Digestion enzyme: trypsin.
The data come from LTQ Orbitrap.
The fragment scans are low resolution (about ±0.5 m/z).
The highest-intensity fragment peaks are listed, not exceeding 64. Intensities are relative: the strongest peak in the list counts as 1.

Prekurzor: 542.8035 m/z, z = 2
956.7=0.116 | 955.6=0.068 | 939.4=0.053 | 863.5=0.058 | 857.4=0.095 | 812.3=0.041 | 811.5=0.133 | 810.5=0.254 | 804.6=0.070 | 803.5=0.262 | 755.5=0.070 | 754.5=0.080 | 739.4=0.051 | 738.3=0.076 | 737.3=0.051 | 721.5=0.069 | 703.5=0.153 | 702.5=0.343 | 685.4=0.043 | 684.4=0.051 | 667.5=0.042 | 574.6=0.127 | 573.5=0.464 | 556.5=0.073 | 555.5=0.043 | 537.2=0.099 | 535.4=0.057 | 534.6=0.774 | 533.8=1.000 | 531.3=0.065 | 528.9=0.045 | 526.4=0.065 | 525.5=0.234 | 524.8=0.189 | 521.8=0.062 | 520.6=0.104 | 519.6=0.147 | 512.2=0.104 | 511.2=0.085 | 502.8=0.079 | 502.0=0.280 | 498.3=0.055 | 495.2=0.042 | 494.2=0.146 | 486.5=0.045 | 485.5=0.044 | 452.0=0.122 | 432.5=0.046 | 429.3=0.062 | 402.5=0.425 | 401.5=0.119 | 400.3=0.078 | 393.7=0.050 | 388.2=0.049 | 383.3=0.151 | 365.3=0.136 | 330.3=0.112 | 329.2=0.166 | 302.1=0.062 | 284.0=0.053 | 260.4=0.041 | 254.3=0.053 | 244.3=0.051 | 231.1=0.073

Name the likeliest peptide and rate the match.
(pyro)-QAVTEANLKK, 0.99

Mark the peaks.
m/z 254.3: a3
m/z 365.3: b4-H2O
m/z 383.3: b4
m/z 388.2: y3
m/z 402.5: y7++
m/z 452.0: y8++
m/z 494.2: b5-H2O
m/z 512.2: b5
m/z 533.8: parent-H2O++
m/z 556.5: y5-NH3
m/z 573.5: y5
m/z 574.6: y5 isotope
m/z 684.4: y6-H2O
m/z 702.5: y6
m/z 703.5: y6 isotope
m/z 803.5: y7
m/z 804.6: y7 isotope
m/z 810.5: b8
m/z 811.5: b8 isotope
m/z 955.6: y9-H2O
m/z 956.7: y9-NH3